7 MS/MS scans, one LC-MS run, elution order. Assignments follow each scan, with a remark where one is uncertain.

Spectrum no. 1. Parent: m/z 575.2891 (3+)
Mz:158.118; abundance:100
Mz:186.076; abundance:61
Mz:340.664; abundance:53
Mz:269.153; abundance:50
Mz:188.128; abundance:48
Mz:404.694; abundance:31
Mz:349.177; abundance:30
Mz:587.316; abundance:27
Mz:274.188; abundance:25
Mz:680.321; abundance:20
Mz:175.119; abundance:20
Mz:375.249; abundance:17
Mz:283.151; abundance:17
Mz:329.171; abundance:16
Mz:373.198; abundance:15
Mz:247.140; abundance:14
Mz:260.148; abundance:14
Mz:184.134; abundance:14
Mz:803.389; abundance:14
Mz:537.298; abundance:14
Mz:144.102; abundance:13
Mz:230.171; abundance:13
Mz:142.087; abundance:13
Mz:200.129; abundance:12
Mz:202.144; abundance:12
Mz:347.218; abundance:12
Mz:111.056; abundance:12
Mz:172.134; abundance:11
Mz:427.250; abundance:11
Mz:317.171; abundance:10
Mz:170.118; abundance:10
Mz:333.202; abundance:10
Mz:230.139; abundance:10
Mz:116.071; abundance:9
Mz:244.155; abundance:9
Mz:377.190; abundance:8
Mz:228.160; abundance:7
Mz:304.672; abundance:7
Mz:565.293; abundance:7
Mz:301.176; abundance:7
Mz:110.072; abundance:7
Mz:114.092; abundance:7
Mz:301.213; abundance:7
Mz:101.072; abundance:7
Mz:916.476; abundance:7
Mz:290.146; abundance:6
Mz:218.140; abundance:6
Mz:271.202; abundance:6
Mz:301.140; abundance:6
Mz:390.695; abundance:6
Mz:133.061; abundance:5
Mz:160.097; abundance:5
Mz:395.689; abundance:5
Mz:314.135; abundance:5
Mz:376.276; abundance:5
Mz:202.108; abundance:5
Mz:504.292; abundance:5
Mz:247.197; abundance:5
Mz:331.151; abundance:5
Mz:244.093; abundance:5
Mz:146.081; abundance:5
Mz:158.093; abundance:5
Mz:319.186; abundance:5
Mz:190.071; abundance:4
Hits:
1. [TMT6plex]-D[Dehydrated]THDQLSEPSEVR - leaning
2. [TMT6plex]-DT[Dehydrated]HDQLSEPSEVR - doubtful
3. [TMT6plex]-DTHD[Dehydrated]QLSEPSEVR - doubtful
The peaks do not settle the modification site.
Taxon: Mus musculus
Fragment matches under the best match: y1 at 175.119, y2 at 274.188, y5 at 587.316, y7 at 803.389, y8 at 916.476, b3 at 565.293, b3^2+ at 283.151, b4 at 680.321, b4^2+ at 340.664, b5^2+ at 404.694, y1-17 at 158.093, b5-18^2+ at 395.689, a3 at 537.298, int. SEP at 314.135, Imm-Q at 101.072, Imm-H at 110.072, intact tag at 230.171

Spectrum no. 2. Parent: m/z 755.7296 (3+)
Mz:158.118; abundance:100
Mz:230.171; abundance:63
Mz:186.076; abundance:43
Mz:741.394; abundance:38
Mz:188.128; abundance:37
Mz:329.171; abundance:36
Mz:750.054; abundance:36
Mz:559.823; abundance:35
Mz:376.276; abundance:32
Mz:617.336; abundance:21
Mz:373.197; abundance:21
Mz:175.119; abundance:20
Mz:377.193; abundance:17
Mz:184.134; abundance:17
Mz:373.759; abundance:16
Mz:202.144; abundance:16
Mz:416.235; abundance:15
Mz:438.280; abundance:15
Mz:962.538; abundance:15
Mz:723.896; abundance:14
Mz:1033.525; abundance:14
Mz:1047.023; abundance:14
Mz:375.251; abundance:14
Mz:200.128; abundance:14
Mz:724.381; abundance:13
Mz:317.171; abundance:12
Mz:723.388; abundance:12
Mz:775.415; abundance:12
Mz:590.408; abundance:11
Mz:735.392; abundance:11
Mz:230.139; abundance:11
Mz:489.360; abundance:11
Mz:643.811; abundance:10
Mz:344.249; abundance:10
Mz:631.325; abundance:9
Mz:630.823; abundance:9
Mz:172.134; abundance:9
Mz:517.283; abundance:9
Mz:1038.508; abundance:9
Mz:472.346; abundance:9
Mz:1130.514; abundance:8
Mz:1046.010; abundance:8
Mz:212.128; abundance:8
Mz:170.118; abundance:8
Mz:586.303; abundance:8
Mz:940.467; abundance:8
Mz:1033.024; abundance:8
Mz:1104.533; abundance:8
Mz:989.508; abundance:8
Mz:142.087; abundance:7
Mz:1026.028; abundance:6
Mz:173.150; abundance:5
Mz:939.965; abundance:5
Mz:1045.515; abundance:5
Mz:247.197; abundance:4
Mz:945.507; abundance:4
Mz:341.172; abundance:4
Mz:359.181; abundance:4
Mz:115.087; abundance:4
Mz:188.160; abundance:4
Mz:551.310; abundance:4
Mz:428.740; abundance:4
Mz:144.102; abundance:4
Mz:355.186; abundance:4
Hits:
1. [TMT6plex]-R[Deamidated]GETSGRVDDNEETIK[TMT6plex] - doubtful
2. [TMT6plex]-RGETSGRVDDN[Deamidated]EETIK[TMT6plex] - doubtful
The peaks do not settle the modification site.
Fragment matches under the best match: y1 at 376.276, y2 at 489.360, y3 at 590.408, y6 at 962.538, y10^2+ at 724.381, y15^2+ at 939.965, y5-17^2+ at 416.235, y6-17 at 945.507, b4-17^2+ at 329.171, b9-17^2+ at 586.303, b10-17^2+ at 643.811, parent-17^3+ at 750.054, intact tag at 230.171, y15^2+ M+1 at 940.467

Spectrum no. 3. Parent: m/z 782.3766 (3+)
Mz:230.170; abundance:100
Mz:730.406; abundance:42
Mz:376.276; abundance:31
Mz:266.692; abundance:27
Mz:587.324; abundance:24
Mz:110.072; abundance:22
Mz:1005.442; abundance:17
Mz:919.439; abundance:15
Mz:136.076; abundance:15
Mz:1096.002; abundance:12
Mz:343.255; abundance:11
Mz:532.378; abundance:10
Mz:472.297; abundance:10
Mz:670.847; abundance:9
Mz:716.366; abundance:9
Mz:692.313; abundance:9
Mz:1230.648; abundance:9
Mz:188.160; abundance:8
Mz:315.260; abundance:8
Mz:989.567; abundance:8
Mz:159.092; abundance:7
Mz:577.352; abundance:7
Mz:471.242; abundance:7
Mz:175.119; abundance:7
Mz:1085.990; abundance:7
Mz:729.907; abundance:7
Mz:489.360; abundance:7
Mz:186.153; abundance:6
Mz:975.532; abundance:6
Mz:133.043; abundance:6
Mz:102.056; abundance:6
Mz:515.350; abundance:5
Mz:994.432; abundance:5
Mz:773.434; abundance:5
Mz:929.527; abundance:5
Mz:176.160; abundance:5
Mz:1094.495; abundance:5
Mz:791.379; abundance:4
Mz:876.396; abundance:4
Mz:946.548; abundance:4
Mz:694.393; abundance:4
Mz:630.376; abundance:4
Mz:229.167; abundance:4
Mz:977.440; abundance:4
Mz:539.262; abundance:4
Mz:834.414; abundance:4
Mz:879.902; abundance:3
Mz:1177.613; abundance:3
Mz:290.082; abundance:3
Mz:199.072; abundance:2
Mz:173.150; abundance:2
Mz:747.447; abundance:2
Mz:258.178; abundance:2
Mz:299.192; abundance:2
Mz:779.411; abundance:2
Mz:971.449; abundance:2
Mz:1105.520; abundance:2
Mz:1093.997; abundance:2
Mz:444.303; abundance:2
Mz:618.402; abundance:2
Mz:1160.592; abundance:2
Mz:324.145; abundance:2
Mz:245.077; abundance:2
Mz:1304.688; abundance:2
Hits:
1. [TMT6plex]-LEDEC[Carbamidomethyl]EYAC[Carbamidomethyl]GVE[Methyl]DRK[TMT6plex] - fairly confident
Precursor error: -0.1 ppm
Taxon: Mus musculus
Residues the ladder does not order: A8-C9, G10-D13
Fragment matches: y1 at 376.276, y2 at 532.378, y2^2+ at 266.692, y6 at 946.548, y8 at 1177.613, y9^2+ at 670.847, y12^2+ at 879.902, b1 at 343.255, b2 at 472.297, b3 at 587.324, b4 at 716.366, b5 at 876.396, b6 at 1005.442, y2-17 at 515.350, y2-17^2+ at 258.178, y3-17 at 630.376, y4-17 at 773.434, y6-17 at 929.527, y8-17 at 1160.592, a1 at 315.260, a2 at 444.303, a6 at 977.440, Imm-E at 102.056, Imm-C(cam) at 133.043, Imm-Y at 136.076, intact tag at 230.170

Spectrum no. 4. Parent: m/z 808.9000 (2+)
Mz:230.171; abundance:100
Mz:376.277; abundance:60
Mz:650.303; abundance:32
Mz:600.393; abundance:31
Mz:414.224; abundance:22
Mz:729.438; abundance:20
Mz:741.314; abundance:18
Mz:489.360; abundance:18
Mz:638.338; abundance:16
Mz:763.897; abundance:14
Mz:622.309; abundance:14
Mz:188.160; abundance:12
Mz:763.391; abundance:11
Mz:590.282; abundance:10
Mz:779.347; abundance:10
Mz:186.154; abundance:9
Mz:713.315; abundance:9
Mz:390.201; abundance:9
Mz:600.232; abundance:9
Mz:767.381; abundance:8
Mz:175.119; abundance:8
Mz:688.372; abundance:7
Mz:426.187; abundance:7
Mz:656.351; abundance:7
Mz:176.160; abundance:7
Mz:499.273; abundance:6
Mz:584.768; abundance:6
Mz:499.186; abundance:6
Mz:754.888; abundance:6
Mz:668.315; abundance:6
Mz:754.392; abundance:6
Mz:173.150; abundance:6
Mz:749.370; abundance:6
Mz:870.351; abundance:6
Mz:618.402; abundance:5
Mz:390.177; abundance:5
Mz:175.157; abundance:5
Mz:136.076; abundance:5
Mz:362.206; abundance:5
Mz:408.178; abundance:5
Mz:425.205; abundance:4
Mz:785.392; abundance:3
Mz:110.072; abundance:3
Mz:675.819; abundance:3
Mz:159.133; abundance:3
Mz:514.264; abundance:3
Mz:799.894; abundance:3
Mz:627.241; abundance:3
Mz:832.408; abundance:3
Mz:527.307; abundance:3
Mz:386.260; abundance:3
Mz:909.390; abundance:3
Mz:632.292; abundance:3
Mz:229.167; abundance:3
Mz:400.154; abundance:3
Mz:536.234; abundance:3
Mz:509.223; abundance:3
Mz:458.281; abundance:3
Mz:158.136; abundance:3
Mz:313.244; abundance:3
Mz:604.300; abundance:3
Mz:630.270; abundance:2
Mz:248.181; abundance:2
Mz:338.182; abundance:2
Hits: no reliable match

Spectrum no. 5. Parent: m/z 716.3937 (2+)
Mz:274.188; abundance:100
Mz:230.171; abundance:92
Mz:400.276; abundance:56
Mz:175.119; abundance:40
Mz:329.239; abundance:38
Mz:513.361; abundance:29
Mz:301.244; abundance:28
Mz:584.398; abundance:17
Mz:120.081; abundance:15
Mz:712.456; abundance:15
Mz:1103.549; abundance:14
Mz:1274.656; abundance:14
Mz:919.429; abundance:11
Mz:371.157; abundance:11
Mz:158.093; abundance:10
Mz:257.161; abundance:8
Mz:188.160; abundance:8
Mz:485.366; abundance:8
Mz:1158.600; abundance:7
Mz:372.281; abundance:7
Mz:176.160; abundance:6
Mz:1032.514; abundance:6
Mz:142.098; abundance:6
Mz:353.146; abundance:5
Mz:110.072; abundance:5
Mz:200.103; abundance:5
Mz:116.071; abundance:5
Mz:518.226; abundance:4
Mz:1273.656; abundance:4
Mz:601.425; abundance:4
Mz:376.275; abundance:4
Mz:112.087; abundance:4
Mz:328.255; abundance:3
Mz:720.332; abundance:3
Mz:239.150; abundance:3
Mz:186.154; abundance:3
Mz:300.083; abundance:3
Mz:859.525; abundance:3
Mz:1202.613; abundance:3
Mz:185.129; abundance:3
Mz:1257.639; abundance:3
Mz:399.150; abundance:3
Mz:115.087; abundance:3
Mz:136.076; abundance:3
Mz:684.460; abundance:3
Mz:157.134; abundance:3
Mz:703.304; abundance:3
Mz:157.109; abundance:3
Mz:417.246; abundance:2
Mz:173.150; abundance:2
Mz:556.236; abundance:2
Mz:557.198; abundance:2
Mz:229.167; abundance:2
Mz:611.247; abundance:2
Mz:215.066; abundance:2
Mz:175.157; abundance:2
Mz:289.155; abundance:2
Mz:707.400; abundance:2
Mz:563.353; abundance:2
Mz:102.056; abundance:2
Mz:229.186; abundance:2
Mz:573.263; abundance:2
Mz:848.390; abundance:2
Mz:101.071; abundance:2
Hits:
1. [TMT6plex]-VAIAQFSD[Dehydrated]DVR - tentative
2. [TMT6plex]-VAIAQFSDD[Dehydrated]VR - tentative
3. [TMT6plex]-VAIAQFS[Dehydrated]DDVR - doubtful
The peaks do not settle the modification site.
Taxon: Mus musculus
Fragment matches under the best match: y1 at 175.119, y2 at 274.188, y5 at 573.263, y6 at 720.332, y7 at 848.390, y8 at 919.429, y9 at 1032.514, y10 at 1103.549, b1 at 329.239, b2 at 400.276, b3 at 513.361, b4 at 584.398, b5 at 712.456, b6 at 859.525, b9 at 1158.600, y1-18 at 157.109, y1-17 at 158.093, y2-17 at 257.161, y5-17 at 556.236, y6-17 at 703.304, a1 at 301.244, a2 at 372.281, a3 at 485.366, a5 at 684.460, int. AI-28 at 157.134, int. AI at 185.129, int. AQ at 200.103, int. SD[Dehydrated]D at 300.083, int. SD[Dehydrated]DV at 399.150, Imm-Q at 101.071, Imm-R-17 at 112.087, Imm-F at 120.081, intact tag at 230.171

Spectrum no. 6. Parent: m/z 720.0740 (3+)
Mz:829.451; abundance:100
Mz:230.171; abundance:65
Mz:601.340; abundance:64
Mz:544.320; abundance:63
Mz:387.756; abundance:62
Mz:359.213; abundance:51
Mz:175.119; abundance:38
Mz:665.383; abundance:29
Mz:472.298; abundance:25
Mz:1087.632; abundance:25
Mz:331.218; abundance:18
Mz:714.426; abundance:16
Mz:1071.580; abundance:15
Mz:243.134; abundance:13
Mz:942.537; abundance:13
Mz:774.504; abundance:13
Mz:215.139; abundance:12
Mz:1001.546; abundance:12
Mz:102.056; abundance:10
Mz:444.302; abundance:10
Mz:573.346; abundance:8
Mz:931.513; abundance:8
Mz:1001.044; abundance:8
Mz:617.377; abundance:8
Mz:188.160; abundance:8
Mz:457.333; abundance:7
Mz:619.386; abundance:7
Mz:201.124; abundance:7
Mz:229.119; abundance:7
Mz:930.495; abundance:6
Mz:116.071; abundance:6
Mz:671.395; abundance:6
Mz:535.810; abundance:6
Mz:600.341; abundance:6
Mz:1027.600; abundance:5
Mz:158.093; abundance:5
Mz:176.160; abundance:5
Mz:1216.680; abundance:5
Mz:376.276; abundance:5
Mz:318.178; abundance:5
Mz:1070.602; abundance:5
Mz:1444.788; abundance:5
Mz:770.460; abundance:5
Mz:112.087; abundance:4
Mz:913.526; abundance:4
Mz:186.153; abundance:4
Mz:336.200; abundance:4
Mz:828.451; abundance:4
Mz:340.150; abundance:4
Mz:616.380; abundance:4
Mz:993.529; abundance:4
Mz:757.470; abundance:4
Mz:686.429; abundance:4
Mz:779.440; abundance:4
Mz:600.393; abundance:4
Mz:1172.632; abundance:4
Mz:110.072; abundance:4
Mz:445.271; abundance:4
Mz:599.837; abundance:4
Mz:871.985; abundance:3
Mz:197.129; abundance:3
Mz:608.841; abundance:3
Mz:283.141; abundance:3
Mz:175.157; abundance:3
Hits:
1. [TMT6plex]-EIEIDIEPTDK[TMT6plex]VE[Methyl]R - fairly confident
Precursor error: +3.1 ppm
Taxon: Mus musculus
Residues the ladder does not order: P8-T9, K11-V12
Fragment matches: y1 at 175.119, y2 at 318.178, y4 at 774.504, y4^2+ at 387.756, y5^2+ at 445.271, y7 at 1087.632, y7^2+ at 544.320, y8 at 1216.680, y8^2+ at 608.841, y9^2+ at 665.383, y10 at 1444.788, y11^2+ at 779.440, b1 at 359.213, b2 at 472.298, b3 at 601.340, b4 at 714.426, b5 at 829.451, b6 at 942.537, b7 at 1071.580, y1-17 at 158.093, y7-17 at 1070.602, y7-17^2+ at 535.810, y8-18^2+ at 599.837, a1 at 331.218, a2 at 444.302, a3 at 573.346, a4 at 686.429, int. ID-28 at 201.124, int. IE-28 at 215.139, int. ID at 229.119, int. IE at 243.134, int. K[TMT6plex]V at 457.333, int. K[TMT6plex]VE[Methyl] at 600.393, int. PTDK[TMT6plex] at 671.395, int. PTDK[TMT6plex]V at 770.460, int. PTDK[TMT6plex]VE[Methyl] at 913.526, Imm-E at 102.056, Imm-R-17 at 112.087, intact tag at 230.171

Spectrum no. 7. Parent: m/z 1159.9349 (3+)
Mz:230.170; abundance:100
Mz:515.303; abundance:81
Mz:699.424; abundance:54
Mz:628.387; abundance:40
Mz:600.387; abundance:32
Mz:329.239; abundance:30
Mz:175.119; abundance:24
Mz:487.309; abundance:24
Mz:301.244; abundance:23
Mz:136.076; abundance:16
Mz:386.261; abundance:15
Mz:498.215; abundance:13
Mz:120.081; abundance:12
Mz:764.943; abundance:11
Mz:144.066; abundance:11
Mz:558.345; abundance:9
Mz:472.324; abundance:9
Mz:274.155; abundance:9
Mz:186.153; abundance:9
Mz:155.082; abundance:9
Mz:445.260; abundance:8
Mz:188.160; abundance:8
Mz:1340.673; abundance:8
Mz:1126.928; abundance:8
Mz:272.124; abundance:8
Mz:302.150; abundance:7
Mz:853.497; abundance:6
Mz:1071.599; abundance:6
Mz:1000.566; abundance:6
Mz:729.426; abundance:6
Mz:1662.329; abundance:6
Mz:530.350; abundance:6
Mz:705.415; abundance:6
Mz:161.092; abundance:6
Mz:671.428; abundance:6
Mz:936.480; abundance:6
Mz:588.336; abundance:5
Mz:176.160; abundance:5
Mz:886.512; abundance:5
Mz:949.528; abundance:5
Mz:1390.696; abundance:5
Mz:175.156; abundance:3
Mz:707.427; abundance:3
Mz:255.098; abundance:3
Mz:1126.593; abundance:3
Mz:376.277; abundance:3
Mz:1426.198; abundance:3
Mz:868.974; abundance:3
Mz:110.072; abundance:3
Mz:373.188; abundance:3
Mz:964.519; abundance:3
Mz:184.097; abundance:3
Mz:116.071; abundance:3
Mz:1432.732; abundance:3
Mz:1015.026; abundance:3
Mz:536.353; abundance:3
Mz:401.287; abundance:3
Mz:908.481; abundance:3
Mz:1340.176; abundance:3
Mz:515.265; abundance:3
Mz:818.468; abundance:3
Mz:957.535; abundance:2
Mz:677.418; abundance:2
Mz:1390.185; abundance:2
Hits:
1. [TMT6plex]-VGEIAPGFAYSEYEK[TMT6plex]EYEK[Succinyl]EQALIR - fairly confident
Precursor error: +2.1 ppm
Taxon: Mus musculus
Residues the ladder does not order: P6-G7, Y10-E18
Fragment matches: y1 at 175.119, y3 at 401.287, y4 at 472.324, y5 at 600.387, y6 at 729.426, y7 at 957.535, y20^2+ at 1390.185, b1 at 329.239, b2 at 386.261, b3 at 515.303, b4 at 628.387, b5 at 699.424, b7 at 853.497, b8 at 1000.566, b9 at 1071.599, b12-18 at 1432.732, a1 at 301.244, a3 at 487.309, a5 at 671.428, int. PG at 155.082, int. PGF at 302.150, int. APGF at 373.188, Imm-F at 120.081, Imm-Y at 136.076, intact tag at 230.170, y20^2+ M+1 at 1390.696

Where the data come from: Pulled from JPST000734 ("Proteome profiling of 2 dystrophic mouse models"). Sample organism: Mus musculus. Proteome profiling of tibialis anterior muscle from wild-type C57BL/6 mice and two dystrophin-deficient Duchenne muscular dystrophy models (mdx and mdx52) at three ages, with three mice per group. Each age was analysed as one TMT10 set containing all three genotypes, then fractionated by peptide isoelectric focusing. Sample details: strain: C57BL/6 background; material: tibialis anterior muscle; health: mixed: healthy and Duchenne muscular dystrophy models; time: 80 weeks of age; multiplexed genotypes: wild type, mdx, mdx52 (3 mice each); fraction: IEF fraction 29. Enzymatic digestion was performed using trypsin. Run on Q Exactive, fragmented with HCD.